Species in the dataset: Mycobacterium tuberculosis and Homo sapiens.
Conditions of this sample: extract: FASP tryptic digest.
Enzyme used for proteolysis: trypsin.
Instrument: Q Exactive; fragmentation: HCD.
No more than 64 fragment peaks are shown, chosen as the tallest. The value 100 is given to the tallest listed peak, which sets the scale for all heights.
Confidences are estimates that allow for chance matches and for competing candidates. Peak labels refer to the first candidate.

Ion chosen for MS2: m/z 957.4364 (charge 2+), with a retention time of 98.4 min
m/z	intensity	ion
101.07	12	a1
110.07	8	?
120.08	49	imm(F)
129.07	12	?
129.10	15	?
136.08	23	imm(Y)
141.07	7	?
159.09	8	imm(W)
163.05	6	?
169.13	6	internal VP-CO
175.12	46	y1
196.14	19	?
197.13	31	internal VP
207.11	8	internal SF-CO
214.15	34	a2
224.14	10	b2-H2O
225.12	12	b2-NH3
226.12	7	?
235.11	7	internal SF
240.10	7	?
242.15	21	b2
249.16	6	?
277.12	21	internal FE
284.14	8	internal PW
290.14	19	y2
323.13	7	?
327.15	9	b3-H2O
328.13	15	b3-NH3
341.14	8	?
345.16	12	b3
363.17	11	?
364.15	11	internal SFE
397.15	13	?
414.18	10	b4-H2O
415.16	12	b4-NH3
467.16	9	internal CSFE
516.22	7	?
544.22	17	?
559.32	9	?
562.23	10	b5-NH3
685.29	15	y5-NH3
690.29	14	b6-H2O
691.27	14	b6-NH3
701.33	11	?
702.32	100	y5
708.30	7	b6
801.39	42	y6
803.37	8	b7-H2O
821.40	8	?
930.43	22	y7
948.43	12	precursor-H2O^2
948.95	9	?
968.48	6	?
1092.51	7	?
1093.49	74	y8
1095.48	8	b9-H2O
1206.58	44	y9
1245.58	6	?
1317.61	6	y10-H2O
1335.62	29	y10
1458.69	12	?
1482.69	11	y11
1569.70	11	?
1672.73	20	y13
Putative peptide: QLCSFEIYEVPWEDR
Confidence: almost certain, 99%
Modifications: none; Elemental formula: C87H124N20O27S; Theoretical neutral mass: 1912.8665 Da; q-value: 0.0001; Organism: Homo sapiens; Residues the ladder does not order: Q1-L2, P11-E13